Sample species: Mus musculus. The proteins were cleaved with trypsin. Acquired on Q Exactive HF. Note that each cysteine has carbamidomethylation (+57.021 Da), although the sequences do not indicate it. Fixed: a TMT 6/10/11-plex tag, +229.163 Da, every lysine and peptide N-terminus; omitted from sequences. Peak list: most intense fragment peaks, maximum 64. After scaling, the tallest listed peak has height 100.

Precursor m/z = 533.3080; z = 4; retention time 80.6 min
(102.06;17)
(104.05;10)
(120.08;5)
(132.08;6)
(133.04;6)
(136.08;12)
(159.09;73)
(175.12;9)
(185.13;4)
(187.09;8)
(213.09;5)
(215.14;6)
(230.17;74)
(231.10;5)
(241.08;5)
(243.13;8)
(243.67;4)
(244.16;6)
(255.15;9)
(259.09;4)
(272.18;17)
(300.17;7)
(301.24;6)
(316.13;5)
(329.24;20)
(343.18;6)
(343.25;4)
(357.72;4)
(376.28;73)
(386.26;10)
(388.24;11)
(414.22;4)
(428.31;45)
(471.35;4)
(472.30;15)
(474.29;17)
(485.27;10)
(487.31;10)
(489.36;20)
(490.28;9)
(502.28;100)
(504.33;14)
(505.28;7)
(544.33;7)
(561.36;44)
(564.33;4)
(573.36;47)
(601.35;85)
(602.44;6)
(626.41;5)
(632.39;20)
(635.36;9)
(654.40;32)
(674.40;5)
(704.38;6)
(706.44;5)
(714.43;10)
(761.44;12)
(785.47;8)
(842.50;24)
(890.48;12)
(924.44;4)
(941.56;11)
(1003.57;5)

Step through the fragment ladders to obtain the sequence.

For the precursor at m/z 533.3080 in charge state 4+, the neutral mass is 2129.203 Da.

y ladder from the C-terminus, baseline water + proton = 19.018:
y1 376.28: +357.26 = K(+229.16)
y2 504.33: +128.05 = Q
y3 561.36: +57.03 = G
y4 632.39: +71.03 = A
y5 761.44: +129.05 = E
y6 890.48: +129.04 = E
y7 1003.57: +113.09 = L/I
MH+ minus the last y ion: 1126.64 = an unresolved gap

We read the b series from the N-terminus, starting from a proton (1.007):
b2 388.24: +387.23 = a gap, perhaps A + S, or G + T, after taking off the terminal +229.16
b3 502.28: +114.04 = N
b4 601.35: +99.07 = V
b5 714.43: +113.08 = L/I
b6 785.47: +71.04 = A
b7 842.50: +57.03 = G
b8 941.56: +99.06 = V

Given the precursor mass, the b ion at 941.56 and the y ion at 1003.57 break bonds that are 186.09 apart: W

So far the sequence reads {387.23}NVLAGVWLEEAGQK, with masses in place of the unread parts. Mass does not tell L from I, so L stands for either.

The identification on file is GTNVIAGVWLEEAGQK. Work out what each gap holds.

387.23 = (tmt)-GT (calculated 387.232)
Peptide mass: 2129.189 Da (calculated).

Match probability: 99%
Annotation: y1 at 376.28; y2 at 504.33; y3 at 561.36; y4 at 632.39; y5 at 761.44; y6 at 890.48; y7 at 1003.57; b2 at 388.24; b3 at 502.28; b4 at 601.35; b5 at 714.43; b6 at 785.47; b7 at 842.50; b8 at 941.56; y2-NH3 at 487.31; y2-NH3(2+) at 244.16; y3-NH3 at 544.33; a3 at 474.29; a4 at 573.36; internal-IA at 185.13; internal-LE-CO at 215.14; internal-EE-CO at 231.10; internal-EE-H2O at 241.08; internal-LE at 243.13; internal-EE at 259.09; internal-WL-CO at 272.18; internal-WL at 300.17; internal-GVW at 343.18; internal-AGVW at 414.22; E immonium at 102.06; W immonium at 159.09; whole tag at 230.17